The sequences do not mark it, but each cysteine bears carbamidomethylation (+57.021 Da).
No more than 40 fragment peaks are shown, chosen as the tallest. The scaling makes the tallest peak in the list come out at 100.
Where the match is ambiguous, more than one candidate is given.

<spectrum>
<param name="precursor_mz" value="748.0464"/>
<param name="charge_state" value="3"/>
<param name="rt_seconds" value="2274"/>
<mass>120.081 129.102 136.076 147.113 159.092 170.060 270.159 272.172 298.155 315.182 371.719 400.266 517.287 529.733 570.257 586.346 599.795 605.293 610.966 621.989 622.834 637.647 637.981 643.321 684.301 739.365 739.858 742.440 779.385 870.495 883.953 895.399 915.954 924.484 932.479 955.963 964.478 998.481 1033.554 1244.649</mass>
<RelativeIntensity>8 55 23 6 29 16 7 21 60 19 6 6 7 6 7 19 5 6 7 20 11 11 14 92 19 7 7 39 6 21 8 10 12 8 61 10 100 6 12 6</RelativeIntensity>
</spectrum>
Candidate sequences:
- WKPPM[Oxidation]IDNPNYQGVWKPR, almost certain, 99%
Mods: oxidation on M5
Matched intensity: 76%
Precursor neutral mass: 2241.117 Da
Order not fixed by the main ion series: W1-K2, P4-N8, P9-N10, G13-V14, P17-R18
Ions assigned: immonium Y at 136.076 | immonium W at 159.092 | y2 at 272.172 | b2-NH3 at 298.155 | b2 at 315.182 | y6²⁺ at 371.719 | y3 at 400.266 | y8²⁺ at 517.287 | internal PPM[Oxidation]ID at 570.257 | y4 at 586.346 | b10²⁺ at 605.293 | y15³⁺ at 610.966 | y10²⁺ at 622.834 | y16³⁺ at 643.321 | internal PPM[Oxidation]IDN at 684.301 | y6 at 742.440 | y7 at 870.495 | y15-CH4SO²⁺ at 883.953 | y15²⁺ at 915.954 | y16-CH4SO²⁺ at 932.479 | y16-NH3²⁺ at 955.963 | y16²⁺ at 964.478 | b8 at 998.481 | y8 at 1033.554 | y10 at 1244.649

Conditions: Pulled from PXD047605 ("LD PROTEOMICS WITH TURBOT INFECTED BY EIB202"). In terms of species, the sample is from Scophthalmus maximus. Experimental condition: material: liver lipid droplets; time: 48 hours post-injection; treatment: PBS injection (control). The proteins underwent trypsin digestion. For these measurements the instrument was Q Exactive HF and fragmentation was done by HCD.